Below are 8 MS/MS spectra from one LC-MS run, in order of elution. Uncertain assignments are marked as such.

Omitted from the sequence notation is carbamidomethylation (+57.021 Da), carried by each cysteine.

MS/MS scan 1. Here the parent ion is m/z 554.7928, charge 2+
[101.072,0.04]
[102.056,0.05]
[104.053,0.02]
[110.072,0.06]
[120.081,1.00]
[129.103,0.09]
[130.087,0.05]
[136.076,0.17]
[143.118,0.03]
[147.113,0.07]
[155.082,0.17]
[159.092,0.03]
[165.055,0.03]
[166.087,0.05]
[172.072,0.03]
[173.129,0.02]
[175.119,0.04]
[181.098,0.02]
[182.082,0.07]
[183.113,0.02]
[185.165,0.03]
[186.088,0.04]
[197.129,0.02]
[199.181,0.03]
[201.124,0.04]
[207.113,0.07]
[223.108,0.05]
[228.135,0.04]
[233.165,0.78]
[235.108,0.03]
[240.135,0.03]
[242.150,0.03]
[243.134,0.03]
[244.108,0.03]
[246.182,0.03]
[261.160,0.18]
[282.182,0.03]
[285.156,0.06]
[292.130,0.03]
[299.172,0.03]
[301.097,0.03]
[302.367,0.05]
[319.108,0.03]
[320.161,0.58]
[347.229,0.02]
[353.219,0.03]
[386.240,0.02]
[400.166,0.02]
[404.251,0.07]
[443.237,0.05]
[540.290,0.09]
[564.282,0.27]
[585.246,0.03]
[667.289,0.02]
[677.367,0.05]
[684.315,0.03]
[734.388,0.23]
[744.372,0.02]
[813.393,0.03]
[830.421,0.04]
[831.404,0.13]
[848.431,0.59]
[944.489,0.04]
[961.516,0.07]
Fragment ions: y(1) at 147.11, y(2) at 246.18, y(3) at 347.23, y(4) at 404.25, y(5) at 564.28, y(6) at 677.37, y(7) at 734.39, y(8) at 848.43, y(9) at 961.52, b(2) at 261.16, y(1)-H2O at 129.10, y(1)-NH3 at 130.09, y(4)-H2O at 386.24, y(8)-H2O at 830.42, y(8)-NH3 at 831.40, y(9)-NH3 at 944.49, a(2) at 233.17, internal NG at 172.07, internal TV-CO at 173.13, internal TV-H2O at 183.11, internal TV at 201.12, internal LN at 228.14, internal LNG at 285.16, internal CGT-H2O at 301.10, internal CGT at 319.11, F immonium at 120.08
Best hit: FLNGICGTVK
ID confidence: 90%
Calculated mass: 1107.5747 Da
Matched intensity: 65%

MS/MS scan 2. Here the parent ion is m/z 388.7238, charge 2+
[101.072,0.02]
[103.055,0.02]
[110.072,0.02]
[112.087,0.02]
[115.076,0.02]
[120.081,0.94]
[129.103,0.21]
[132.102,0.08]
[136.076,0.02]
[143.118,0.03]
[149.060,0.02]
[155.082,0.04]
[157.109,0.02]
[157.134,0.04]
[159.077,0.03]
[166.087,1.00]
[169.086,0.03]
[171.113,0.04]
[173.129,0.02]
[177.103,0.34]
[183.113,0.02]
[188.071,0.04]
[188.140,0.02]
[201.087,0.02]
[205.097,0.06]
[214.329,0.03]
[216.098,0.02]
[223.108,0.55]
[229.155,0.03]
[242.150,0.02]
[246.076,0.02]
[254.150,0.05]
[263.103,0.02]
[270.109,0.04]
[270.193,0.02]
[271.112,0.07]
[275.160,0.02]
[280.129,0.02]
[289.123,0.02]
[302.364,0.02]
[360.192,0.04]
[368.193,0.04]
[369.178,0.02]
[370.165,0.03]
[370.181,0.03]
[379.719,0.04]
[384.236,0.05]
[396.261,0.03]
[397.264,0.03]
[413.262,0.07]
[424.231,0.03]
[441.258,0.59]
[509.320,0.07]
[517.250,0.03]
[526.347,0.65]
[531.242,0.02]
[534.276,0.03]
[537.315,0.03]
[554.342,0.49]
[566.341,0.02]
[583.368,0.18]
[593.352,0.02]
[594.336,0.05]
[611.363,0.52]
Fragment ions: y(1) at 166.09, y(2) at 223.11, b(2) at 270.19, b(3) at 384.24, b(4) at 441.26, b(5) at 554.34, b(6) at 611.36, y(2)-H2O at 205.10, b(4)-NH3 at 424.23, b(5)-NH3 at 537.32, b(6)-H2O at 593.35, b(6)-NH3 at 594.34, a(4) at 413.26, a(5) at 526.35, a(6) at 583.37, p-H2O^2 at 379.72, internal GL-CO at 143.12, internal GL at 171.11, R-NH3 immonium at 112.09, F immonium at 120.08
Best hit: RLNGLGF
ID confidence: 95%
Calculated mass: 775.4341 Da
Matched intensity: 75%

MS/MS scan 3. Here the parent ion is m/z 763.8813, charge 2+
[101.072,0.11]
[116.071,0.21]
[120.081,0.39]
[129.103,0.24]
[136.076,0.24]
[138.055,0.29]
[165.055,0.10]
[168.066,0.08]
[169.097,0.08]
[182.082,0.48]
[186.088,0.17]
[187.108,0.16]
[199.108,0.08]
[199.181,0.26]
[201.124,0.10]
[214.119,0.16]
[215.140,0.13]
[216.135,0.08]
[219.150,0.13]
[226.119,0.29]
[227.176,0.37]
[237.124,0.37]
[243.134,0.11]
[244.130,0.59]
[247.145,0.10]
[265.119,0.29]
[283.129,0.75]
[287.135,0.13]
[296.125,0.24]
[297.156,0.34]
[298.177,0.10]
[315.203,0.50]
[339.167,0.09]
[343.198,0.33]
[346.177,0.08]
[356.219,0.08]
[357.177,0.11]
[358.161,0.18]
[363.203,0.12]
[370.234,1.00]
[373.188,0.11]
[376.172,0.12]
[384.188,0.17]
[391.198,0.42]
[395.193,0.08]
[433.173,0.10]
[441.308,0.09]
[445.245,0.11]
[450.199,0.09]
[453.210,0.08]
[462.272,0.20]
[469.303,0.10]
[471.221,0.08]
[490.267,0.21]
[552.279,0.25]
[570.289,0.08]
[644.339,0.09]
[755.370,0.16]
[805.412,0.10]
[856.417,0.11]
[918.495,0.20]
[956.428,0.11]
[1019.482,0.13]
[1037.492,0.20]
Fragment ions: y(1) at 182.08, y(2) at 283.13, y(10) at 1037.49, b(2) at 187.11, b(3) at 244.13, b(4) at 343.20, b(5) at 490.27, y(2)-H2O at 265.12, y(4)-H2O at 450.20, y(10)-H2O at 1019.48, b(2)-H2O at 169.10, b(3)-H2O at 226.12, b(9)-NH3 at 856.42, a(3) at 216.14, a(4) at 315.20, a(5) at 462.27, p-NH3^2 at 755.37, internal AQS at 287.14, internal PAQ at 297.16, internal PAQS at 384.19, internal SGVF at 391.20, internal PAQSS at 471.22, internal PAQSSV at 570.29, Q immonium at 101.07, F immonium at 120.08, Y immonium at 136.08
Best hit: VSGVFPAQSSVGQTY
ID confidence: 90%
Calculated mass: 1525.7413 Da
Matched intensity: 51%

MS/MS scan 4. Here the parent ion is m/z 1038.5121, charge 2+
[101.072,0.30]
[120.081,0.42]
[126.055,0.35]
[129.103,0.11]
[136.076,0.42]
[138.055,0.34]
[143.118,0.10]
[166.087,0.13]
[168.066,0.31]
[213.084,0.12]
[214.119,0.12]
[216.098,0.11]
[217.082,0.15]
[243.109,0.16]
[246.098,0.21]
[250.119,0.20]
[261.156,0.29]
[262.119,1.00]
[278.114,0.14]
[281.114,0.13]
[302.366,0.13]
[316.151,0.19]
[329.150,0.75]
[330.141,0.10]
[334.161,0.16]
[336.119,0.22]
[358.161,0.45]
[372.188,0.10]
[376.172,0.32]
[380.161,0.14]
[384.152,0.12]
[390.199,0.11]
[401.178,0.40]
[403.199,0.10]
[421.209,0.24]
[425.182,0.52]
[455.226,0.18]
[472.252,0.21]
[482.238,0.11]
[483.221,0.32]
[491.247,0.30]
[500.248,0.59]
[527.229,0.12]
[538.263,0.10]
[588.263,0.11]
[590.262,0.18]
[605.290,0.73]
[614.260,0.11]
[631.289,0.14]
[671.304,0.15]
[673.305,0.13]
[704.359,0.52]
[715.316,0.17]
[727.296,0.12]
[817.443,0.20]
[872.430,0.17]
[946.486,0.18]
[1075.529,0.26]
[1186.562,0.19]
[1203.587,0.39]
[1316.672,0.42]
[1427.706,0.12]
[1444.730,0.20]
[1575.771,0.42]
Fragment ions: y(2) at 261.16, y(3) at 390.20, y(4) at 491.25, y(5) at 605.29, y(6) at 704.36, y(7) at 817.44, y(8) at 946.49, y(9) at 1075.53, y(9)^2 at 538.26, y(10) at 1203.59, y(11) at 1316.67, y(12) at 1444.73, y(13) at 1575.77, b(4) at 401.18, b(5) at 500.25, b(6) at 631.29, b(8) at 872.43, y(1)-H2O at 129.10, y(3)-H2O at 372.19, y(5)-NH3 at 588.26, y(10)-NH3 at 1186.56, y(12)-NH3 at 1427.71, b(4)-NH3 at 384.15, b(5)-H2O at 482.24, b(5)-NH3 at 483.22, b(6)-NH3 at 614.26, a(5) at 472.25, internal NV at 214.12, internal SQ at 216.10, internal QN at 243.11, internal SQN at 330.14, Q immonium at 101.07
Best hit: ASQNVMQLQEEIVNTENK as its M+1 isotope
ID confidence: 99%
Calculated mass: 2074.0001 Da
Matched intensity: 48%

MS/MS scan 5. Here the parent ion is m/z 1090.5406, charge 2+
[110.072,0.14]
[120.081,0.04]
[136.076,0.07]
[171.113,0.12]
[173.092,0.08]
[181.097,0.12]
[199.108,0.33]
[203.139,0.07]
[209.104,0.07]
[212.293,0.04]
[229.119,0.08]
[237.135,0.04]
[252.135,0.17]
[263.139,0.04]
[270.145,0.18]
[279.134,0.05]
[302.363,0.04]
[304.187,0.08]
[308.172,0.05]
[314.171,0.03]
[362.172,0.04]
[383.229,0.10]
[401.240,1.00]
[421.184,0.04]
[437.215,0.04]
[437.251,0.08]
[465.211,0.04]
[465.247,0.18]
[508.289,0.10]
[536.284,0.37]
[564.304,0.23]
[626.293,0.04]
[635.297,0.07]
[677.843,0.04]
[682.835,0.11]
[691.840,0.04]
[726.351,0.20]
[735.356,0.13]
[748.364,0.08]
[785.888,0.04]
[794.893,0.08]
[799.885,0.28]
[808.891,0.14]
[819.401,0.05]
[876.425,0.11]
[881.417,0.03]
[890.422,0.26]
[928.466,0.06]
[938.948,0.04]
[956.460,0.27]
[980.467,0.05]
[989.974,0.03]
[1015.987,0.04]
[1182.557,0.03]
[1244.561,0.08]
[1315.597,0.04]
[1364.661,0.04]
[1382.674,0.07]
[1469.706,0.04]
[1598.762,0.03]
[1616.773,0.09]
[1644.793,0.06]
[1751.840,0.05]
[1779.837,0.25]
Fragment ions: y(2) at 203.14, y(3) at 304.19, y(4) at 401.24, y(5) at 564.30, y(15) at 1644.79, b(2) at 229.12, b(4) at 465.25, b(5) at 536.28, b(7) at 748.36, b(8) at 819.40, b(9) at 956.46, b(11) at 1182.56, b(12)^2 at 635.30, b(13) at 1382.67, b(13)^2 at 691.84, b(14) at 1469.71, b(14)^2 at 735.36, b(15) at 1616.77, b(15)^2 at 808.89, b(16) at 1779.84, b(16)^2 at 890.42, b(17)^2 at 938.95, y(4)-H2O at 383.23, b(12)-H2O^2 at 626.29, b(13)-H2O at 1364.66, b(13)-H2O^2 at 682.84, b(14)-H2O^2 at 726.35, b(15)-H2O at 1598.76, b(15)-H2O^2 at 799.89, b(16)-H2O^2 at 881.42, b(18)-H2O^2 at 980.47, b(19)-H2O^2 at 1015.99, a(4) at 437.25, a(5) at 508.29, a(9) at 928.47, a(16) at 1751.84, internal PT-CO at 171.11, internal TA at 173.09, internal PT-H2O at 181.10, internal PT at 199.11, internal HA at 209.10, internal VH at 237.14, internal PTA-H2O at 252.14, internal PTA at 270.15, internal VHA at 308.17, internal YPT at 362.17, internal HAPD at 421.18, internal EVHA at 437.22, H immonium at 110.07, F immonium at 120.08, Y immonium at 136.08
Best hit: VEVHAPDAHPESISFYPTAL
ID confidence: 99%
Calculated mass: 2179.0586 Da
Matched intensity: 91%
Protein match: UPF0422 protein lpg2959 (lpg2959, Q5ZRC3)

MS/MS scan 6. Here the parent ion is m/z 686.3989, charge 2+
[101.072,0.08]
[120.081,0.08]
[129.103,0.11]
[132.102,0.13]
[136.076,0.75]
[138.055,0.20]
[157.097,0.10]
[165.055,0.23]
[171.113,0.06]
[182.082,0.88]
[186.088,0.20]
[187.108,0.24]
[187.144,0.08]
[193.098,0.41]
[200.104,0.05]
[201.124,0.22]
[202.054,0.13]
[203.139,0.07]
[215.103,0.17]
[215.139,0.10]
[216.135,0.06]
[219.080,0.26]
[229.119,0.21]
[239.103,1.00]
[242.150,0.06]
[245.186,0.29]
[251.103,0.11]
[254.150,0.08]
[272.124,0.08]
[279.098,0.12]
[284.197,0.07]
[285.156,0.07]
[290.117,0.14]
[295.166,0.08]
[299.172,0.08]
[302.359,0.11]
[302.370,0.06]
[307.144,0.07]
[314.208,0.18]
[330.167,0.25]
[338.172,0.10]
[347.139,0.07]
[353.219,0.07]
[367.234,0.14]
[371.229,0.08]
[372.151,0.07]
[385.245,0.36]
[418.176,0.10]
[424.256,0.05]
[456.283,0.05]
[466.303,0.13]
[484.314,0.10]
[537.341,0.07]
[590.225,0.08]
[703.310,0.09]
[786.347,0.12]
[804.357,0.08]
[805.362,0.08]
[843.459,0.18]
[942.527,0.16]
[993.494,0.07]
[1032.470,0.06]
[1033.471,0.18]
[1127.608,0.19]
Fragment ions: y(1) at 132.10, y(2) at 245.19, b(2) at 216.14, b(8) at 843.46, b(9) at 942.53, b(11) at 1127.61, Q immonium at 101.07
Best hit: SKVEQASLVGQLL
ID confidence: 70%
Also possible: none of these (30%)

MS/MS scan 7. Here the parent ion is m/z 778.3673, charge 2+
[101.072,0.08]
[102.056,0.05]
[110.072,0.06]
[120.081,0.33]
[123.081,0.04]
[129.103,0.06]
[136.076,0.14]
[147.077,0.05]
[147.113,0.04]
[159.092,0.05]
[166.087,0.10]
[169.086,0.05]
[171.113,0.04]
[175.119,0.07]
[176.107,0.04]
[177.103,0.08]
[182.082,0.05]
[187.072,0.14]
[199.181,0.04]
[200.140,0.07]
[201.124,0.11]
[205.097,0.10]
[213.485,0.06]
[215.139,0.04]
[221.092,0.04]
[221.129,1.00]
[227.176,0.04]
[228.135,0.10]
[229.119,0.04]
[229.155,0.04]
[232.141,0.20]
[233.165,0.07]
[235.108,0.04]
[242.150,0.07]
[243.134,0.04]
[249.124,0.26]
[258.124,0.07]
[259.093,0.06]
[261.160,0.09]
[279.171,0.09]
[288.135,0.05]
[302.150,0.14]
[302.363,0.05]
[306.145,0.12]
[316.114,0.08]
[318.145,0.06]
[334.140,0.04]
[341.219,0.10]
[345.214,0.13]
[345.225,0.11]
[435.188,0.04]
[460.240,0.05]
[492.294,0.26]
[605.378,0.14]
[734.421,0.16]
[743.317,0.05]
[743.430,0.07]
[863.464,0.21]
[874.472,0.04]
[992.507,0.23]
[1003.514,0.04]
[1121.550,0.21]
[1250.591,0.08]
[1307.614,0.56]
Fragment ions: y(1) at 175.12, y(2) at 232.14, y(3) at 345.23, y(4) at 492.29, y(5) at 605.38, y(6) at 734.42, y(7) at 863.46, y(8) at 992.51, y(9) at 1121.55, y(10) at 1250.59, y(11) at 1307.61, b(2) at 249.12, b(3) at 306.15, b(4) at 435.19, b(3)-H2O at 288.14, a(2) at 221.13, internal LG at 171.11, internal FG-CO at 177.10, internal GE at 187.07, internal FG at 205.10, internal EI-CO at 215.14, internal IF-CO at 233.17, internal EI at 243.13, internal EE at 259.09, internal IF at 261.16, internal GEE at 316.11, internal FGE at 334.14, E immonium at 102.06, F immonium at 120.08
Best hit: TFGEEEEEIFLGR
ID confidence: 99%
Calculated mass: 1554.7202 Da
Matched intensity: 68%
Protein match: ATP-dependent zinc metalloprotease FtsH (ftsH, A0AAN5T7W4)

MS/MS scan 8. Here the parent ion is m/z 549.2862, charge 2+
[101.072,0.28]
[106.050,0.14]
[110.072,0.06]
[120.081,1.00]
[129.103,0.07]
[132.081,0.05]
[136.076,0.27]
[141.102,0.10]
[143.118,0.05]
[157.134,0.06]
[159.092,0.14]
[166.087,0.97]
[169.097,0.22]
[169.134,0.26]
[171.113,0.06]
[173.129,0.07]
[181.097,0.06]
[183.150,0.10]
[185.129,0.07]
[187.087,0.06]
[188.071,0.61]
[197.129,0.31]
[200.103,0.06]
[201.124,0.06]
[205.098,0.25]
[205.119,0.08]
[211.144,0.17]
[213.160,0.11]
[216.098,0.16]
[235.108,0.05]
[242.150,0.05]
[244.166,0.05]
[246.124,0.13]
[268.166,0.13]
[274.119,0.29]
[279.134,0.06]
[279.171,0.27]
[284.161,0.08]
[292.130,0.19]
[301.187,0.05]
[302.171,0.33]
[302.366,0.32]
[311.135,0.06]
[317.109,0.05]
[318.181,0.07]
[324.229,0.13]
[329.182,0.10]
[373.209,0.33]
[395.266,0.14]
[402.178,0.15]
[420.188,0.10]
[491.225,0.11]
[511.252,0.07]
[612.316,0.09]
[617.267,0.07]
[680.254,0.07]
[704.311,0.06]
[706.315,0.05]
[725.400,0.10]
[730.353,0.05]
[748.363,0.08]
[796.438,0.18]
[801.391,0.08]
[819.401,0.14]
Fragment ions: y(1) at 166.09, y(2) at 279.17, b(2) at 292.13, b(3) at 420.19, b(4) at 491.23, b(7) at 748.36, b(8) at 819.40, b(2)-H2O at 274.12, b(3)-H2O at 402.18, b(7)-H2O at 730.35, b(8)-H2O at 801.39, internal SGA at 216.10, internal GAL at 242.15, internal ALSG at 329.18, Q immonium at 101.07, F immonium at 120.08, Y immonium at 136.08
Best hit: YQQALSGALF
ID confidence: 99%
Calculated mass: 1096.5553 Da
Matched intensity: 42%

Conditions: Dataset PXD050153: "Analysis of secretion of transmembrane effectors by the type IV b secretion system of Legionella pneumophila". This sample is of Legionella pneumophila origin. The digest was prepared with trypsin. The instrument was Q Exactive, and the fragmentation method was HCD.